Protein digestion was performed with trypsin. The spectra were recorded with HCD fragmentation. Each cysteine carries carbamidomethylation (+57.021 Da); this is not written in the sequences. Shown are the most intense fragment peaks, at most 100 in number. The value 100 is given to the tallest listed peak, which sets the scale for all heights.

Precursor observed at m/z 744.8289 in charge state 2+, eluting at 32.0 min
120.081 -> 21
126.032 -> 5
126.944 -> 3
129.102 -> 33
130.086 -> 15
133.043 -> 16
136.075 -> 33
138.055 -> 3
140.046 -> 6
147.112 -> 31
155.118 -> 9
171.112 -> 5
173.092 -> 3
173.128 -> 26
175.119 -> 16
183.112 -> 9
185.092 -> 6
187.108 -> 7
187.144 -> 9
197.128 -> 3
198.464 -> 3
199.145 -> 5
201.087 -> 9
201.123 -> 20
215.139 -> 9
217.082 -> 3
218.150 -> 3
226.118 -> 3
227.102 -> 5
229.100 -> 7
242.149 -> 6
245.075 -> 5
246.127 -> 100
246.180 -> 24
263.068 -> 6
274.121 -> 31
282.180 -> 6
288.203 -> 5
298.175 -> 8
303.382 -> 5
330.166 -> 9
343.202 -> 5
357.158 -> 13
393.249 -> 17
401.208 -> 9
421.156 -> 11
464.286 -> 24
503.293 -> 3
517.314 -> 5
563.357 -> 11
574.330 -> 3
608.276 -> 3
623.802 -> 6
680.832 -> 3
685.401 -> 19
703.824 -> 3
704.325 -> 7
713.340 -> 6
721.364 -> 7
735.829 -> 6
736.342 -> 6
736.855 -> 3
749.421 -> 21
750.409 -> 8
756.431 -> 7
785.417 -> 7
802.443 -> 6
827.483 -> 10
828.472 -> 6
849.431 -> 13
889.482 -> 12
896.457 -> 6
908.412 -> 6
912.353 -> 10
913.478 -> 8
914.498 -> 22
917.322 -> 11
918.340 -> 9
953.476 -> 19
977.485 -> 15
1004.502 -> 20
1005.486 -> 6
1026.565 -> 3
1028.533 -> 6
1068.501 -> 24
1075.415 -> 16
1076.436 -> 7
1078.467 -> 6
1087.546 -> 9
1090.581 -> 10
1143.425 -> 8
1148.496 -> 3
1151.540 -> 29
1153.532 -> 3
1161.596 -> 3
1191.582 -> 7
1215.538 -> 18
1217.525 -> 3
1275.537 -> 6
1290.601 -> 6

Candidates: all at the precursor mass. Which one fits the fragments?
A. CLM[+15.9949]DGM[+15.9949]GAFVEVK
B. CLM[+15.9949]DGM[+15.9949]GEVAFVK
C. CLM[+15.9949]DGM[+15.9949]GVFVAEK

B, which is CLM[+15.9949]DGM[+15.9949]GEVAFVK.

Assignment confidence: 99%
Marked peaks: imm(F) (120.081) | y1-H2O (129.102) | y1-NH3 (130.086) | a1 (133.043) | y1 (147.112) | a2 (246.127) | y2 (246.180) | b2 (274.121) | b3-CH4SO (357.158) | y3 (393.249) | b3 (421.156) | y4 (464.286) | y5 (563.357) | y11++ (608.276) | precursor-H2O++ (735.829) | y7 (749.421) | y9-CH4SO (889.482) | y8 (896.457) | y9 (953.476) | y10-CH4SO (1004.502) | y10 (1068.501) | y11-CH4SO (1151.540) | y11 (1215.538)